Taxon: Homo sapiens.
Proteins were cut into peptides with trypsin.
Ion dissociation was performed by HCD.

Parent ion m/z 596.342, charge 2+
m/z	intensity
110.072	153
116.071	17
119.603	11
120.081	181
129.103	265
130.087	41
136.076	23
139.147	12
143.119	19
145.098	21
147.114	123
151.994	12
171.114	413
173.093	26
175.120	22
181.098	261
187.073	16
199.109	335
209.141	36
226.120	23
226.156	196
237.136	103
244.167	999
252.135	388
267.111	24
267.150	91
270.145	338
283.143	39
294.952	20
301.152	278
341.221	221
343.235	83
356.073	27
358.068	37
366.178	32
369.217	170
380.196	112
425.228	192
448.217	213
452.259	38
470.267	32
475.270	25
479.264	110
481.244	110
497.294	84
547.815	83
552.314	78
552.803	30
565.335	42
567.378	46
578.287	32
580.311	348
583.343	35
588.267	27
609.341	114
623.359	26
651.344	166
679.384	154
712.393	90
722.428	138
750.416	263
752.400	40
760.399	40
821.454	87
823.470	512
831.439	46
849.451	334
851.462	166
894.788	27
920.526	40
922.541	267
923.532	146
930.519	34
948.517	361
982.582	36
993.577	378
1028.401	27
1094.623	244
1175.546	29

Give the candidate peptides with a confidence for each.
PTAVTLEHVPK
P(correct): 0.99

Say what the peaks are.
147.11 -> y1, 244.17 -> y2, 343.24 -> y3, 609.34 -> y5, 722.43 -> y6, 823.47 -> y7, 922.54 -> y8, 993.58 -> y9, 497.29 -> y9^2, 1094.62 -> y10, 547.82 -> y10^2, 199.11 -> b2, 270.15 -> b3, 369.22 -> b4, 470.27 -> b5, 583.34 -> b6, 712.39 -> b7, 849.45 -> b8, 425.23 -> b8^2, 948.52 -> b9, 129.10 -> y1-H2O, 130.09 -> y1-NH3, 226.16 -> y2-H2O, 181.10 -> b2-H2O, 252.14 -> b3-H2O, 565.34 -> b6-H2O, 831.44 -> b8-H2O, 930.52 -> b9-H2O, 171.11 -> a2, 341.22 -> a4, 821.45 -> a8, 920.53 -> a9, 145.10 -> internal-TA-CO, 173.09 -> internal-TA, 209.14 -> internal-HV-CO, 237.14 -> internal-HV, 267.11 -> internal-EH, 366.18 -> internal-EHV, 380.20 -> internal-LEH, 479.26 -> internal-LEHV, 481.24 -> internal-TLEH, 110.07 -> immonium H

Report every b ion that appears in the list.
b2, b3, b4, b5, b6, b7, b8 and b9.

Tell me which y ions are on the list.
y1, y2, y3, y5, y6, y7, y8, y9 and y10.

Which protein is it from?
SUN domain-containing protein 2 (SUN2, Q9UH99), residues 621 to 631.

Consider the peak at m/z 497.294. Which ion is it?
Identity of m/z 497.294: y9^2 - the last 9 residues (AVTLEHVPK), charge 2+.